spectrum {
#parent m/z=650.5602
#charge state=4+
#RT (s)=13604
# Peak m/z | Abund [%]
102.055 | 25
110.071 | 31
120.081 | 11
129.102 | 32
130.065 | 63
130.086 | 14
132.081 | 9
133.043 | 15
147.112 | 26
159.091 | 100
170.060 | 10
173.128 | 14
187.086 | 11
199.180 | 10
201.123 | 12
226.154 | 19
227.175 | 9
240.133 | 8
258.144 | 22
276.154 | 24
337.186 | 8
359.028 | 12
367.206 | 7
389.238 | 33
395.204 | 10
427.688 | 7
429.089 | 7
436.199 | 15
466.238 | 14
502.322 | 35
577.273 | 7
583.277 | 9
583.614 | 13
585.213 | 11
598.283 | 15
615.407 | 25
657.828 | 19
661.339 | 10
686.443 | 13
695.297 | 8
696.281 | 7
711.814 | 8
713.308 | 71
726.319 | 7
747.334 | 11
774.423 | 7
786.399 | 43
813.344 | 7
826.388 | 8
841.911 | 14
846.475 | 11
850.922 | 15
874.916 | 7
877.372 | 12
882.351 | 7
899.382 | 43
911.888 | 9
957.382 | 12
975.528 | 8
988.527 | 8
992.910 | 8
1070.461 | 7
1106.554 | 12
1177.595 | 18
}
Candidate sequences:
* KPEQDDWESGLHAMEC(cam)ALLLEK (confidence 99%)
Modified residues: carbamidomethylation on C16
Monoisotopic mass: 2598.2094 Da
Error: +0.9 ppm
Share of listed intensity explained: 72%
Backbone bonds with an ion: 15 of 21
Protein: Ferritin, mitochondrial (FTMT, Q8N4E7)
Location: 147-168
Species: Homo sapiens
Fragment ions:
imm E 102.055
imm H 110.071
y1-H2O 129.102
y1-NH3 130.086
imm C(cam) 133.043
y1 147.112
imm W 159.091
int. LL-CO 199.180
b2 226.154
int. LL 227.175
y2-H2O 258.144
y2 276.154
b3-H2O 337.186
y3 389.238
int. SGLH 395.204
y4 502.322
int. PEQDD 585.213
b5 598.283
y5 615.407
y11++ 657.828
y6 686.443
b6-H2O 695.297
b6-NH3 696.281
b12++ 711.814
b6 713.308
b13++ 747.334
y14++ 786.399
y15-H2O++ 841.911
y7 846.475
y15++ 850.922
b15++ 877.372
b7 899.382
b16++ 957.382
b17++ 992.910
y9 1106.554
y10 1177.595

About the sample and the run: Source species: Homo sapiens. Digestion of the proteins employed trypsin. Fragmentation = HCD.